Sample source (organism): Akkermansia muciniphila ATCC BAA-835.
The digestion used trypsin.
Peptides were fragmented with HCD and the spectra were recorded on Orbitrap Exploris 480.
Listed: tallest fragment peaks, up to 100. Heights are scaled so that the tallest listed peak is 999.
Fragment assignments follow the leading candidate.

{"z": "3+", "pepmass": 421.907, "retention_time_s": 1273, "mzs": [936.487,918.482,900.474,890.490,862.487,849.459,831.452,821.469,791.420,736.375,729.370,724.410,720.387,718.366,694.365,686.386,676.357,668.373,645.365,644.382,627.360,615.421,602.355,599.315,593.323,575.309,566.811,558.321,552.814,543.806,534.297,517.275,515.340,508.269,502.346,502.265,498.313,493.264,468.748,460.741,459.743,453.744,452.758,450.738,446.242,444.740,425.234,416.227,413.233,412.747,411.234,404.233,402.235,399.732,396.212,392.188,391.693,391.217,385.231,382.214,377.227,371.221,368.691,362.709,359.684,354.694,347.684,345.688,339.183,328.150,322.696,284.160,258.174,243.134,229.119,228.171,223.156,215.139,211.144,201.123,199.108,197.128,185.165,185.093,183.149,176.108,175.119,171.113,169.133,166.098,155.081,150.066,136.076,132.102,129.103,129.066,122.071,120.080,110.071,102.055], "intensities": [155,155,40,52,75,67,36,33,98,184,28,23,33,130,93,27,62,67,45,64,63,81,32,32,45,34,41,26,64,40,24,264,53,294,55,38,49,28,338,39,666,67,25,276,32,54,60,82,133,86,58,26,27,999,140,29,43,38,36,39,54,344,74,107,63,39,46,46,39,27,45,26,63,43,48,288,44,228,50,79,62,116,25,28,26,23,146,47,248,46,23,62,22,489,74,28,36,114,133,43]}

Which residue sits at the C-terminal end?
Residue: leucine or isoleucine (L/I).

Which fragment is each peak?
b8-H2O(2+)	459.743
y1	132.102
b8(2+)	468.748
b9-H2O(2+)	508.269
b9(2+)	517.275
a2	215.139
b6	736.375
b8-H2O	918.482
b8	936.487
H immonium	110.071
b6-H2O	718.366
prec-NH3(3+)	416.227
b6(2+)	368.691
b7	849.459
b6-H2O(2+)	359.684
b7(2+)	425.234
b2	243.134
a1	102.055
b10(2+)	566.811
b7-H2O	831.452
a7	821.469
b5	599.315
SPV internal	284.160

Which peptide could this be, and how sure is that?
1. EIAERHISPVI (very high)